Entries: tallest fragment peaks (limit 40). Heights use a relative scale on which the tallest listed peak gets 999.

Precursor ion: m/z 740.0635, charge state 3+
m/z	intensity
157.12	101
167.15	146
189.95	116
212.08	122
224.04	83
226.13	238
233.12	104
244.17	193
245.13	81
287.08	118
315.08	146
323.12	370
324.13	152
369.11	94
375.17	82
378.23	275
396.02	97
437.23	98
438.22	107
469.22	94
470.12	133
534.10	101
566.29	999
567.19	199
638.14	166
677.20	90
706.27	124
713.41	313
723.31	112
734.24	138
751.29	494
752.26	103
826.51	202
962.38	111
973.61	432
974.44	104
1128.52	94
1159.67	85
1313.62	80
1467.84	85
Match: (cam)-C(cam)PPPELPGGPSVFIFPPKPK
Posterior probability: 75%
Other possibilities: none close
Interpreted peaks: y2 at 244.17; y4 at 469.22; y5 at 566.29; y6 at 713.41; y7 at 826.51; y8 at 973.61; y10 at 1159.67; y12 at 1313.62; y14 at 1467.84; b2 at 315.08; b5 at 638.14; b6 at 751.29; b9 at 962.38; y2-H2O at 226.13; b11-H2O at 1128.52; a1 at 189.95; a2 at 287.08; a6 at 723.31; y5 iso1 at 567.19; b6 iso1 at 752.26; y8 iso1 at 974.44

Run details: Protein digestion was performed with trypsin. The spectra were recorded with HCD fragmentation. Fragment masses are of low resolution, good to about 0.5 m/z.